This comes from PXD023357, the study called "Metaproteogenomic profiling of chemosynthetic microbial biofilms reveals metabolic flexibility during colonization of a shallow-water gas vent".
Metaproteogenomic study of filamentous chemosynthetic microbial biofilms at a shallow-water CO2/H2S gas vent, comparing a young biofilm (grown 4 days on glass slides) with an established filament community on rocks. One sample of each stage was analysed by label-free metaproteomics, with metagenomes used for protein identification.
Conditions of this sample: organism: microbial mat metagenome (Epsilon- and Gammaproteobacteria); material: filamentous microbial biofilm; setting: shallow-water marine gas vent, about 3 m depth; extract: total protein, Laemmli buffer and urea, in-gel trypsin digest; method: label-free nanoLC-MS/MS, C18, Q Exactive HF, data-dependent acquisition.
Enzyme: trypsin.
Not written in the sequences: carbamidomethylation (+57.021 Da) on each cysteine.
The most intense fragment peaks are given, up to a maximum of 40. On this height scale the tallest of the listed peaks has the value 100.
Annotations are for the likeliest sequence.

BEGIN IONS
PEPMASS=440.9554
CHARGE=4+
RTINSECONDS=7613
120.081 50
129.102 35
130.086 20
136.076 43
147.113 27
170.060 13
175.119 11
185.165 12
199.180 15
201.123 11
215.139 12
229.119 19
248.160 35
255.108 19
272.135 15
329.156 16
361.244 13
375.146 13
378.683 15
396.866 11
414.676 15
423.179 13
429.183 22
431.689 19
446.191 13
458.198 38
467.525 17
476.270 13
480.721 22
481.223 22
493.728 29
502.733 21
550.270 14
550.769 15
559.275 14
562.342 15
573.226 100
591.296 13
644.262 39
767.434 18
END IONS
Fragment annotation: y(1)-H2O (129.102); y(1)-NH3 (130.086); imm(Y) (136.076); y(1) (147.113); int DL-CO (201.123); int LT (215.139); int DL (229.119); y(2) (248.160); b(2)-NH3 (255.108); b(2) (272.135); b(3) (329.156); y(3) (361.244); y(7)^2 (446.191); b(4) (458.198); y(4) (476.270); y(8)-H2O^2 (493.728); y(8)^2 (502.733); y(9)-H2O^2 (550.270); y(9)-H2O^2 M+1 (550.769); y(9)^2 (559.275); b(5) (573.226); b(6) (644.262)
Candidates:
  DRGEDALIVYDDLTK and a calcium ion in place of two protons (+37.947 Da), position not fixed by the fragments [0.90]